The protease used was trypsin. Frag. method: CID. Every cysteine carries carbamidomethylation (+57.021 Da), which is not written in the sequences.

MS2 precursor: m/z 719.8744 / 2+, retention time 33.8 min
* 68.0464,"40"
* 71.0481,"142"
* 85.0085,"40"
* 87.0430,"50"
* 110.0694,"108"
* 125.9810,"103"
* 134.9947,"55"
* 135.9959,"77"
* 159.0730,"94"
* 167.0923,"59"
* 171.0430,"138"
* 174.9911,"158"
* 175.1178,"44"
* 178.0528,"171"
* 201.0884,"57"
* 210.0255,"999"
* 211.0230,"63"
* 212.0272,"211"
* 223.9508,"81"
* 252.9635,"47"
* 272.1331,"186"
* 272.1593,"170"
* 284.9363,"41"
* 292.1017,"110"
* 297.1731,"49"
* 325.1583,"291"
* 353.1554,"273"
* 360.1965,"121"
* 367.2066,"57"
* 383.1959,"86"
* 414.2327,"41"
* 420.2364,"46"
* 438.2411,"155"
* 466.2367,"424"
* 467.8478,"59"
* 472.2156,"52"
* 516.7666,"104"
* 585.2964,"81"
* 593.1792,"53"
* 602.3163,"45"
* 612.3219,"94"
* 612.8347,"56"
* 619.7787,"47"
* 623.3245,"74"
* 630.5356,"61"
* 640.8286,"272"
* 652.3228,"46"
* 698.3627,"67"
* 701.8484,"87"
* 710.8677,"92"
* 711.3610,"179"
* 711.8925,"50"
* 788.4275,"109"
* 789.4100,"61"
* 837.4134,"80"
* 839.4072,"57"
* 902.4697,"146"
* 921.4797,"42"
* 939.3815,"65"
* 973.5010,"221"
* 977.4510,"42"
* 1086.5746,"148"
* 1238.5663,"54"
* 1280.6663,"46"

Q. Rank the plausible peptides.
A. ASGHLANSVLEANR
Match confidence: confident, 99%

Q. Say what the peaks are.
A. {"175.12": "y1", "360.20": "y3", "602.32": "y5", "788.43": "y7", "902.47": "y8", "973.50": "y9", "1086.57": "y10", "612.32": "y11++", "1280.67": "y12", "640.83": "y12++", "159.07": "b2", "353.16": "b4", "466.24": "b5", "837.41": "b9", "272.13": "y2-NH3", "472.22": "y4-NH3", "585.30": "y5-NH3", "325.16": "a4", "438.24": "a5", "710.87": "parent-H2O++", "711.36": "parent-NH3++", "414.23": "int. NSVL", "110.07": "H immonium"}

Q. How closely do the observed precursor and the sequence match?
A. theoretical_mz=719.8735; error=+1.3 ppm.

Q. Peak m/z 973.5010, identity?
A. At m/z 973.5010: y9, corresponding to the last 9 residues (ANSVLEANR), charge 1+.

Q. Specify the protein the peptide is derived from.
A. Enoyl-CoA hydratase (maoC, I3R9Z0), residues 29 to 42 (not unique: other genes encoding it, 1).